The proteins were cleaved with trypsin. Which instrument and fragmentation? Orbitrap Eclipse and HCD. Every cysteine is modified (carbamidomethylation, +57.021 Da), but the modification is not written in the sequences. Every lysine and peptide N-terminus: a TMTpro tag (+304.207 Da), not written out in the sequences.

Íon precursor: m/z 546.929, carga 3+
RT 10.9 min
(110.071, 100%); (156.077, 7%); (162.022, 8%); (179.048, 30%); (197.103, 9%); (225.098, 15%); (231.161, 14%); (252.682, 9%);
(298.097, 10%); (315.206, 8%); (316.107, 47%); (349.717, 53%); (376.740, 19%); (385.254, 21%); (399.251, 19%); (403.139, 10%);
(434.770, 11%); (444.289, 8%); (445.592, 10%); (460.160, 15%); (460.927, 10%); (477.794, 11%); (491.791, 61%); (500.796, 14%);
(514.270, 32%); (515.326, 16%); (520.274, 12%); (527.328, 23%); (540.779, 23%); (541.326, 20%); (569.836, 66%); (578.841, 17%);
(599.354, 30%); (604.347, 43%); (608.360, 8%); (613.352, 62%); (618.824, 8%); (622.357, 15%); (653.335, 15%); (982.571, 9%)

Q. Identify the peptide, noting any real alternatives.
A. RAPS[+79.9663]VANVGSHC
Match probability: 99%

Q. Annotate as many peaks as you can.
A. y1 +C = 179.048 | y2 +H = 316.107 | y3 +S = 403.139 | y4 +G = 460.160 | b1++ +R = 231.161 | b3++ +AP = 315.206 | b7++ = 540.779 | b9++ +VG = 618.824 | y2-H2O = 298.097 | b2-NH3 = 515.326 | b4-H3PO4++ = 349.717 | b5-H3PO4++ = 399.251 | b6-H3PO4++ = 434.770 | b7-H3PO4 = 982.571 | b7-H3PO4++ = 491.791 | b8-H3PO4++ = 541.326 | b9-H3PO4++ = 569.836 | b10-H3PO4++ = 613.352 | b10-H2O++ = 653.335 | p-H3PO4+++ = 514.270 | SH-CO internal = 197.103 | SH internal = 225.098 | Imm-H = 110.071